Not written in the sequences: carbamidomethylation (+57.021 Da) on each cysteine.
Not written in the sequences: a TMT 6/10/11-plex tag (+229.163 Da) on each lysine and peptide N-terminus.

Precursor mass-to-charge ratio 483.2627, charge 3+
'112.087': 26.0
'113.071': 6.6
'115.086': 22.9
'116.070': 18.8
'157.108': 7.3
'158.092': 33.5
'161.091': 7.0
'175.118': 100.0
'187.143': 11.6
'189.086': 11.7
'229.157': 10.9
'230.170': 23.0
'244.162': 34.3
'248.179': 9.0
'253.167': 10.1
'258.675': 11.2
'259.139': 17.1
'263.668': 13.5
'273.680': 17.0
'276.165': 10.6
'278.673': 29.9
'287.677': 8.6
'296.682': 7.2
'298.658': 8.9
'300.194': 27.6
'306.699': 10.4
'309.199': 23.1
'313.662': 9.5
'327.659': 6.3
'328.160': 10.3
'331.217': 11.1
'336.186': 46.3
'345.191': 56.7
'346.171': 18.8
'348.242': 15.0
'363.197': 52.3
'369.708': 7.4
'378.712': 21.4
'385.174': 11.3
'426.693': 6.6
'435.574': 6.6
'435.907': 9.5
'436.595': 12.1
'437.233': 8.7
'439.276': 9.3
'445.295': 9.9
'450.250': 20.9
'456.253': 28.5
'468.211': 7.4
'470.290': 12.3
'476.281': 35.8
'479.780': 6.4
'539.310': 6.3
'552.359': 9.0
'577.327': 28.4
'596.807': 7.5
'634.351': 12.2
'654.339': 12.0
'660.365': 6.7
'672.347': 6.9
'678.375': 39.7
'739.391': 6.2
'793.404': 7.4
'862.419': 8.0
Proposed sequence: ARS[+79.9663]PDLPARR (almost certain, 98%)
Mods: phosphorylation on S3 | Error: +0.2 ppm | Share of listed intensity explained: 22% | Backbone bonds with an ion: 4 of 9 | Observed mass: 1446.766 Da
Fragment ions:
'112.087': 26.0 = imm. R-17
'113.071': 6.6 = n/a
'115.086': 22.9 = n/a
'116.070': 18.8 = n/a
'157.108': 7.3 = y1-18
'158.092': 33.5 = y1-17
'161.091': 7.0 = n/a
'175.118': 100.0 = y1
'187.143': 11.6 = n/a
'189.086': 11.7 = n/a
'229.157': 10.9 = b2(2+)
'230.170': 23.0 = intact tag
'244.162': 34.3 = n/a
'248.179': 9.0 = n/a
'253.167': 10.1 = n/a
'258.675': 11.2 = n/a
'259.139': 17.1 = n/a
'263.668': 13.5 = b3-98(2+)
'273.680': 17.0 = n/a
'276.165': 10.6 = n/a
'278.673': 29.9 = n/a
'287.677': 8.6 = n/a
'296.682': 7.2 = n/a
'298.658': 8.9 = n/a
'300.194': 27.6 = n/a
'306.699': 10.4 = y5(2+)
'309.199': 23.1 = n/a
'313.662': 9.5 = n/a
'327.659': 6.3 = n/a
'328.160': 10.3 = n/a
'331.217': 11.1 = y2
'336.186': 46.3 = n/a
'345.191': 56.7 = n/a
'346.171': 18.8 = n/a
'348.242': 15.0 = n/a
'363.197': 52.3 = n/a
'369.708': 7.4 = b5-98(2+)
'378.712': 21.4 = n/a
'385.174': 11.3 = n/a
'426.693': 6.6 = n/a
'435.574': 6.6 = n/a
'435.907': 9.5 = n/a
'436.595': 12.1 = n/a
'437.233': 8.7 = n/a
'439.276': 9.3 = n/a
'445.295': 9.9 = n/a
'450.250': 20.9 = n/a
'456.253': 28.5 = n/a
'468.211': 7.4 = n/a
'470.290': 12.3 = n/a
'476.281': 35.8 = n/a
'479.780': 6.4 = n/a
'539.310': 6.3 = n/a
'552.359': 9.0 = n/a
'577.327': 28.4 = n/a
'596.807': 7.5 = n/a
'634.351': 12.2 = n/a
'654.339': 12.0 = n/a
'660.365': 6.7 = n/a
'672.347': 6.9 = n/a
'678.375': 39.7 = n/a
'739.391': 6.2 = n/a
'793.404': 7.4 = n/a
'862.419': 8.0 = n/a

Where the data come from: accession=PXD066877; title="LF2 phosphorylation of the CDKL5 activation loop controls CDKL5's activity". The sample comes from Chlamydomonas reinhardtii. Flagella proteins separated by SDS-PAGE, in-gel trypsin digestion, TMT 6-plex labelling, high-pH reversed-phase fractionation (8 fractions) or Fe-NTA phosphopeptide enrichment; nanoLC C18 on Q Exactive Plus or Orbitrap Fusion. Experimental condition: method: TMT 6-plex, Q Exactive Plus. Digestion protease: trypsin. Fragmentation = HCD.